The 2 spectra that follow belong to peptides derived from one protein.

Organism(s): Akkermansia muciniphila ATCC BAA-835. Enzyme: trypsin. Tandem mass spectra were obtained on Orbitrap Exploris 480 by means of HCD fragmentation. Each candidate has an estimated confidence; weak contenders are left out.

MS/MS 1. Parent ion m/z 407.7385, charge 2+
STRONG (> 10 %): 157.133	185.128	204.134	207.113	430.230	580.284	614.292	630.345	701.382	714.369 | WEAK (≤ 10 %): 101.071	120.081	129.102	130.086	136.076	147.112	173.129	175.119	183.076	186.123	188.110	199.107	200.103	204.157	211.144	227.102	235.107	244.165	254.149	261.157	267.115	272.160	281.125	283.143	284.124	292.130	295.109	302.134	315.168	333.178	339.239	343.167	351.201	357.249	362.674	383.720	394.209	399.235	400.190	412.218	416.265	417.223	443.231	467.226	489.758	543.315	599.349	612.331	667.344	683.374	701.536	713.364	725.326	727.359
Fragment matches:
  147.112 y1
  204.134 y2
  333.178 y3
  430.230 y4
  543.315 y5
  630.345 y6
  701.382 y7
  185.128 b2
  272.160 b3
  129.102 y1-H2O
  130.086 y1-NH3
  186.123 y2-H2O
  315.168 y3-H2O
  412.218 y4-H2O
  612.331 y6-H2O
  683.374 y7-H2O
  254.149 b3-H2O
  157.133 a2
  244.165 a3
  199.107 int(PE-CO)
  211.144 int(LP)
  227.102 int(PE)
  284.124 int(PEG)
Interpretation: LASLPEGK (confidence 99%)

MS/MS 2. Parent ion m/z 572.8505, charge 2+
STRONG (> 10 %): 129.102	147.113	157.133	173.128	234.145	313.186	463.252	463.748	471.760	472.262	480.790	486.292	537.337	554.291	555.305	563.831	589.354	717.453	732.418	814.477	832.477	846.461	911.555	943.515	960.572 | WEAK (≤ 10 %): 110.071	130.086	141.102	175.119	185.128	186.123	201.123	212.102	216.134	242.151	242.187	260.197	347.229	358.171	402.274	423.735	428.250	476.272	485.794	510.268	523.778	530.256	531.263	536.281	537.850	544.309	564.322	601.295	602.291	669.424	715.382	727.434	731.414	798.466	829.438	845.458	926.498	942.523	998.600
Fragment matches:
  147.113 y1
  234.145 y2
  347.229 y3
  476.272 y4
  589.354 y5
  717.453 y6
  832.477 y7
  960.572 y8
  480.790 y8++
  537.337 y9++
  185.128 b2
  428.250 b4
  669.424 b6
  798.466 b7
  911.555 b8
  129.102 y1-H2O
  130.086 y1-NH3
  216.134 y2-H2O
  157.133 a2
Interpretation: ALKDKIELSK (confidence 99%)

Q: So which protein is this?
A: HlyD family efflux transporter periplasmic adaptor subunit (Amuc_0359, B2UMZ2).

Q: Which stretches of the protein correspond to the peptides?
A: ALKDKIELSK (166-175), LASLPEGK (330-337).

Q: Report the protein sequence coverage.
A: Coverage = 18/368 residues = 5%.